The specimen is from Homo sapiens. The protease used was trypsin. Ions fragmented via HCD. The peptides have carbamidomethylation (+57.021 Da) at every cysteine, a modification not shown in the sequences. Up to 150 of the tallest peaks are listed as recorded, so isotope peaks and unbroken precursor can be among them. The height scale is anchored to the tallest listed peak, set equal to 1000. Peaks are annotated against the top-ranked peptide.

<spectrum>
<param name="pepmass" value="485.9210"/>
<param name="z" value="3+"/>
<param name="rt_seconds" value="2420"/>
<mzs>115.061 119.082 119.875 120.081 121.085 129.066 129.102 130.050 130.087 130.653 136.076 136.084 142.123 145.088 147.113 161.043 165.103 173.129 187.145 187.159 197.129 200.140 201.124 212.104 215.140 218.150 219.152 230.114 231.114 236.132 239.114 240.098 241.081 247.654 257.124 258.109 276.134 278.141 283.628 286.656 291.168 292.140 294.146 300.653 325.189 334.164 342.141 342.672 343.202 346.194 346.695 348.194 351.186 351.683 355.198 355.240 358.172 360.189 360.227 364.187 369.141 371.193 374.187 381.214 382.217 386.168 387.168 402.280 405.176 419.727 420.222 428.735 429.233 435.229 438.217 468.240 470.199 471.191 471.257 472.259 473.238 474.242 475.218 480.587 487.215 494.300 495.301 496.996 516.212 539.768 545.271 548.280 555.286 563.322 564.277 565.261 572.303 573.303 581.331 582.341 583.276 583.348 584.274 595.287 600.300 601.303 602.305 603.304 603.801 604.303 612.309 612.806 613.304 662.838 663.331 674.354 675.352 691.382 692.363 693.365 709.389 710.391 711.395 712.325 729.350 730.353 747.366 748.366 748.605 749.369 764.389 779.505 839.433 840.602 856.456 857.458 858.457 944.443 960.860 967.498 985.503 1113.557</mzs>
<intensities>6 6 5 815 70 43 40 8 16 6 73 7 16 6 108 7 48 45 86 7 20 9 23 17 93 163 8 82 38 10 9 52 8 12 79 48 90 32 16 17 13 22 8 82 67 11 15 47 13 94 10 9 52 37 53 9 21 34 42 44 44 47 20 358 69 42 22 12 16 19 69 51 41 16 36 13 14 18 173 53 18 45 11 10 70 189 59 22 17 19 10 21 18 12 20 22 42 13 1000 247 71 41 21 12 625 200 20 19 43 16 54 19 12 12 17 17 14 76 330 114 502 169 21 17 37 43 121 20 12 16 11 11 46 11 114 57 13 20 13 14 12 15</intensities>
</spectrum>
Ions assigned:
- 147.113: y1 +K
- 218.150: y2 +A
- 381.214: y3 +Y
- 494.300: y4 +I
- 247.654: y4++
- 581.331: y5 +S
- 291.168: y5++
- 709.389: y6 +Q
- 355.198: y6++
- 856.456: y7 +F
- 428.735: y7++
- 985.503: y8 +Q(deam)
- 1113.557: y9 +Q
- 215.140: b2 +IT
- 343.202: b3 +Q
- 471.257: b4 +Q
- 600.300: b5 +Q(deam)
- 747.366: b6 +F
- 129.102: y1-H2O
- 130.087: y1-NH3
- 200.140: y2-H2O
- 201.124: y2-NH3
- 364.187: y3-NH3
- 563.322: y5-H2O
- 691.382: y6-H2O
- 692.363: y6-NH3
- 346.194: y6-H2O++
- 839.433: y7-NH3
- 419.727: y7-H2O++
- 420.222: y7-NH3++
- 967.498: y8-H2O
- 548.280: y9-H2O++
- 612.309: y10-H2O++
- 662.838: y11-H2O++
- 663.331: y11-NH3++
- 197.129: b2-H2O
- 325.189: b3-H2O
- 583.276: b5-NH3
- 729.350: b6-H2O
- 944.443: b8-H2O
- 187.145: a2
- 572.303: a5
- 212.104: TQ-H2O internal
- 230.114: TQ internal
- 257.124: QQ internal
- 258.109: QQ(deam) internal
- 276.134: FQ internal
- 348.194: IYA internal
- 358.172: TQQ internal
- 386.168: QQQ(deam) internal
- 405.176: QQ(deam)F internal
- 487.215: TQQQ(deam) internal
- 120.081: F immonium
- 136.076: Y immonium
- 121.085: F immonium M+1
- 219.152: y2 M+1
- 346.695: y6-H2O++ M+1
- 382.217: y3 M+1
- 387.168: QQQ(deam) internal M+1
- 429.233: y7++ M+1
- 472.259: b4 M+1
- 495.301: y4 M+1
- 573.303: a5 M+1
- 584.274: b5-NH3 M+1
- 601.303: b5 M+1
- 602.305: b5 M+2
- 612.806: y10-H2O++ M+1
- 613.304: y10-H2O++ M+2
- 693.365: y6-NH3 M+1
- 710.391: y6 M+1
- 711.395: y6 M+2
- 748.366: b6 M+1
- 749.369: b6 M+2
- 857.458: y7 M+1
- 858.457: y7 M+2
What it could be: {"ITQQQ(deam)FQSIYAK": "confident, 98%"}
Modifications: deamidation on Q5; Monoisotopic mass: 1454.7405 Da; Error: +0.4 ppm; Explained intensity: 81%; Protein's organism: Homo sapiens; Neutral mass: 1454.741 Da; Order not fixed by the main ion series: I1-T2